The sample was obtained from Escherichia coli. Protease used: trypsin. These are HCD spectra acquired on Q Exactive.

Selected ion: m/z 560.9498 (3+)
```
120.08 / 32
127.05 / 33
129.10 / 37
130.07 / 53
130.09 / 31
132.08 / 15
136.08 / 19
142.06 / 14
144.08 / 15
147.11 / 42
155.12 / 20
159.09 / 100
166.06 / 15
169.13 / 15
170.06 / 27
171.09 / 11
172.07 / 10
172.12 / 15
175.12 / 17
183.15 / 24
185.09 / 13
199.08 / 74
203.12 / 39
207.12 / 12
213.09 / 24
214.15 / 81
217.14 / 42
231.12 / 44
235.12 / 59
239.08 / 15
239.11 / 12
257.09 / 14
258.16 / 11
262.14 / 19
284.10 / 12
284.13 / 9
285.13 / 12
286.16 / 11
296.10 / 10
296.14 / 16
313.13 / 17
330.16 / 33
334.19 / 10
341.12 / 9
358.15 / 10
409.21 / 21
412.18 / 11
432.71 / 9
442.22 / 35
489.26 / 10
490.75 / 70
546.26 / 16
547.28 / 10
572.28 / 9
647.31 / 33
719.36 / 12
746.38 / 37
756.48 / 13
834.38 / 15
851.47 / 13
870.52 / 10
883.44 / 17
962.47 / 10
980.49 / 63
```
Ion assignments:
* 147.11 = y1 +K
* 262.14 = y2 +D
* 409.21 = y3 +F
* 546.26 = y4 +H
* 647.31 = y5 +T
* 746.38 = y6 +V
* 883.44 = y7 +H
* 442.22 = y7²⁺
* 980.49 = y8 +P
* 490.75 = y8²⁺
* 172.07 = b1 +[Carbamidomethyl]-N
* 358.15 = b2 +W
* 129.10 = y1-H2O
* 130.09 = y1-NH3
* 962.47 = y8-H2O
* 341.12 = b2-NH3
* 330.16 = a2
* 334.19 = internal PHV
* 719.36 = internal PHVTHF
* 120.08 = immonium F
* 159.09 = immonium W
Best candidate: [Carbamidomethyl]-NWVMIPHVTHFDK
Confidence: probable
Mods: carbamidomethylation on the N-terminus; Mass error: +2.0 ppm; Order not fixed by the main ion series: V3-I5